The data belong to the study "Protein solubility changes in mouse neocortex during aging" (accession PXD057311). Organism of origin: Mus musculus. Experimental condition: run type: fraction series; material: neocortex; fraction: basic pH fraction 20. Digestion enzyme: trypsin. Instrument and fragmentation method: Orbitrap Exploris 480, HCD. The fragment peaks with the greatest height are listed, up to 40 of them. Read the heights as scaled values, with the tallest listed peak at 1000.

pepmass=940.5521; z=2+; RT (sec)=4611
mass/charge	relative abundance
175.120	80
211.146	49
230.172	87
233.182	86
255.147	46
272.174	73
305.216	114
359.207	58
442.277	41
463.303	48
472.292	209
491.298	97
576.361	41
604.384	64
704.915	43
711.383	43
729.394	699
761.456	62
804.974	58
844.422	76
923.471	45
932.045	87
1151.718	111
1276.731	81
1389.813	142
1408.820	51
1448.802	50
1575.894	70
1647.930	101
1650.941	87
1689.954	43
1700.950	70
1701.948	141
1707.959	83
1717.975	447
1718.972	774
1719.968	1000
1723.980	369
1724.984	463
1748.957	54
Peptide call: (tmtpro)-WLK(tmtpro)DQELSPR
Match confidence: 99%
Lower-ranked matches: none found
Modifications: a TMTpro tag on the N-terminus and a TMTpro tag on K3
Theoretical neutral mass: 1879.0813 Da
Error: +4.4 ppm
Intensity explained: 35%
Residues whose order the peaks leave open: Q5-E6
Explained peaks: 175.120 (y1); 272.174 (y2); 359.207 (y3); 472.292 (y4); 729.394 (y6); 844.422 (y7); 1276.731 (y8); 1389.813 (y9); 491.298 (b1); 604.384 (b2); 1151.718 (b4); 1408.820 (b6); 704.915 (b6 2+); 761.456 (b7 2+); 804.974 (b8 2+); 255.147 (y2-NH3); 711.383 (y6-H2O); 463.303 (a1); 932.045 (prec-NH3 2+); 305.216 (whole tag)